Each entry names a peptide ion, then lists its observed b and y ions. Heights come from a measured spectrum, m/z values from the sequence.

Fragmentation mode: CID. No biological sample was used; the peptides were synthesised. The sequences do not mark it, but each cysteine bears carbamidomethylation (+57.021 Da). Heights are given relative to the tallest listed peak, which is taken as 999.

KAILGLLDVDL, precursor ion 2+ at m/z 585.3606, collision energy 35
242.168	20	b5(2+)
247.129	250	y2
313.223	70	b3
346.197	30	y3
355.252	20	b7(2+)
412.766	70	b8(2+)
426.307	190	b4
461.224	130	y4
462.300	130	b9(2+)
483.329	80	b5
519.813	999	b10(2+)
574.308	180	y5
596.413	230	b6
687.392	30	y6
709.497	240	b7
744.414	120	y7
824.524	170	b8
857.498	130	y8
923.592	579	b9
970.582	30	y9
1038.619	340	b10
1041.619	20	y10

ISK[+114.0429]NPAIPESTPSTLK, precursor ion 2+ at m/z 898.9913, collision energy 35
443.261	30	b3
545.329	40	y5
557.304	70	b4
620.843	10	y12(2+)
646.377	20	y6
654.357	10	b5
725.394	50	b6
733.409	100	y7
798.933	40	y14(2+)
838.478	579	b7
842.449	30	y15(2+)
862.452	20	y8
959.504	999	y9
1064.573	10	b9
1072.589	60	y10
1143.626	20	y11
1240.678	280	y12
1252.653	30	b11
1354.721	70	y13

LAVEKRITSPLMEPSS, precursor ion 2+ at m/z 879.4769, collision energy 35
290.135	170	y3
413.239	30	b4
419.177	40	y4
541.334	10	b5
548.330	10	b10(2+)
550.218	20	y5
604.872	40	b11(2+)
670.392	150	b12(2+)
673.361	120	y12(2+)
697.436	90	b6
734.913	999	b13(2+)
737.882	50	y13(2+)
760.355	310	y7
783.440	190	b14(2+)
787.416	70	y14(2+)
810.520	100	b7
822.935	30	y15(2+)
826.956	260	b15(2+)
847.387	130	y8
911.567	190	b8
948.434	10	y9
998.599	190	b9
1061.518	20	y10
1095.652	20	b10
1208.736	190	b11
1217.620	80	y11
1339.777	270	b12
1345.714	50	y12
1468.819	549	b13
1474.757	10	y13

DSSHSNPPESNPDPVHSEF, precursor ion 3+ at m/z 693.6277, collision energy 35
257.598	10	b5(2+)
295.129	20	y2
309.648	10	y5(2+)
314.620	31	b6(2+)
358.174	102	y6(2+)
363.146	31	b7(2+)
382.161	61	y3
411.672	82	b8(2+)
415.688	31	y7(2+)
427.157	41	b4
464.214	856	y8(2+)
476.194	163	b9(2+)
514.189	82	b5
519.220	214	y4
521.235	173	y9(2+)
564.751	184	y10(2+)
576.731	612	b11(2+)
618.288	71	y5
625.258	102	b12(2+)
628.232	550	b6
629.273	194	y11(2+)
677.799	245	y12(2+)
682.771	316	b13(2+)
715.341	408	y6
725.285	122	b7
726.326	479	y13(2+)
731.297	31	b14(2+)
780.832	51	b15(2+)
783.347	31	y14(2+)
822.338	41	b8
826.863	41	y15(2+)
830.368	102	y7
849.361	112	b16(2+)
892.877	82	b17(2+)
895.392	31	y16(2+)
927.421	999	y8
938.908	41	y17(2+)
951.380	153	b9
957.398	795	b18(2+)
982.424	20	y18(2+)
1038.412	61	b10
1041.464	71	y9
1128.496	41	y10
1152.455	245	b11

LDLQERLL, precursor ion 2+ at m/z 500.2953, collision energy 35
229.118	316	b2
245.186	200	y2
329.698	200	y5(2+)
342.202	250	b3
378.206	200	b6(2+)
386.240	549	y6(2+)
401.287	383	y3
434.748	999	b7(2+)
443.753	133	y7(2+)
470.261	366	b4
530.330	766	y4
599.304	200	b5
658.388	716	y5
755.405	400	b6
771.472	916	y6
868.489	216	b7
886.499	216	y7